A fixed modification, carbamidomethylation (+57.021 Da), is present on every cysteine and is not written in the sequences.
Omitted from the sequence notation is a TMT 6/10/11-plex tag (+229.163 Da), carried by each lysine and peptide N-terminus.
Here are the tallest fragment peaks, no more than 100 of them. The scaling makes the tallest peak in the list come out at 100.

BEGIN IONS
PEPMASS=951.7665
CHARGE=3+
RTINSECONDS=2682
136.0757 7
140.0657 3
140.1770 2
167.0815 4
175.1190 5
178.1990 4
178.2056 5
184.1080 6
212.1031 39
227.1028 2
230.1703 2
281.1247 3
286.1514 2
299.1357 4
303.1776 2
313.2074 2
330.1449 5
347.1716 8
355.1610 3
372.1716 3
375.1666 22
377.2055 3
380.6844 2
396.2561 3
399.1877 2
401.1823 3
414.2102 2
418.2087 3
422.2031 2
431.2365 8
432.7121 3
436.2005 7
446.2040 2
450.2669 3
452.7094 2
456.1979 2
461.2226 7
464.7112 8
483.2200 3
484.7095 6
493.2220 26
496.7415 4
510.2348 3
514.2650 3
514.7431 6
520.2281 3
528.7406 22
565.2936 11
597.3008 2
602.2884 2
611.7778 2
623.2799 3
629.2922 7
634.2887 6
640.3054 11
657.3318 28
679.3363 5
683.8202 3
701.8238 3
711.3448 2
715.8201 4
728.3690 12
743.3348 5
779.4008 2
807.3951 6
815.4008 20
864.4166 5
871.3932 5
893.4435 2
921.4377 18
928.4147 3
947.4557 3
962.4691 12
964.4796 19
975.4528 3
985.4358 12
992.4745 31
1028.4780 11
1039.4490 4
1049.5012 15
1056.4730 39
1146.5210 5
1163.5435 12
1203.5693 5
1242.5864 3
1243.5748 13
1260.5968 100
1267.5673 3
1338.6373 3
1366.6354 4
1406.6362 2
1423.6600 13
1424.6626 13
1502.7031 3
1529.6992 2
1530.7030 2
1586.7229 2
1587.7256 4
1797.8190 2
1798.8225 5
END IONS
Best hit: M[Oxidation]HDNQGGAPNYYPNSFSAPEQQR - very strong
Theoretical neutral mass: 2852.2775 Da
Share of listed intensity explained: 84%
Protein: Catalase (Cat, P24270)
Protein positions: 394-416
Precursor neutral mass: 2852.278 Da
Specificity: one end was not made by the enzyme
Residues whose order the peaks leave open: P9-N10, P19-E20
Marked peaks: 136.0757 is immonium Y | 175.1190 is y1 | 184.1080 is int PN-28 | 212.1031 is int PN | 227.1028 is int PE | 230.1703 is intact tag | 281.1247 is int PNS-18 | 286.1514 is y2-17 | 299.1357 is int PNS | 303.1776 is y2 | 355.1610 is int PEQ | 372.1716 is b4^2+ | 375.1666 is int PNY | 377.2055 is b1 | 414.2102 is y3-17 | 431.2365 is y3 | 436.2005 is b5^2+ | 446.2040 is int APNY | 450.2669 is b2-64 | 456.1979 is b6-17^2+ | 464.7112 is b6^2+ | 483.2200 is int PEQQ | 484.7095 is b7-17^2+ | 493.2220 is b7^2+ | 514.2650 is b2 | 520.2281 is b8-17^2+ | 528.7406 is b8^2+ | 565.2936 is b3-64 | 629.2922 is b3 | 634.2887 is b10^2+ | 640.3054 is y5-17 | 657.3318 is y5 | 679.3363 is b4-64 | 711.3448 is y6-17 | 715.8201 is b11^2+ | 728.3690 is y6 | 743.3348 is b4 | 807.3951 is b5-64 | 815.4008 is y7 | 864.4166 is b6-64 | 871.3932 is b5 | 921.4377 is b7-64 | 928.4147 is b6 | 962.4691 is y8 | 985.4358 is b7 | 992.4745 is b8-64 | 1028.4780 is a8 | 1039.4490 is b8-17 | 1049.5012 is y9 | 1056.4730 is b8 | 1146.5210 is y10-17 | 1163.5435 is y10 | 1203.5693 is b10-64 | 1242.5864 is y11-18 | 1243.5748 is y11-17 | 1260.5968 is y11 | 1267.5673 is b10 | 1366.6354 is b11-64 | 1406.6362 is y12-17 | 1423.6600 is y12 | 1424.6626 is y12 M+1 | 1529.6992 is b12-64 | 1530.7030 is b12-64 M+1 | 1586.7229 is y13 | 1587.7256 is y13 M+1 | 1797.8190 is y15

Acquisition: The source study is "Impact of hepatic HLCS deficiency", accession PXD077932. Sample: Mus musculus. Peptides were generated by digestion with trypsin. The peptide ions were fragmented by HCD; the mass spectrometer was Orbitrap Fusion Lumos.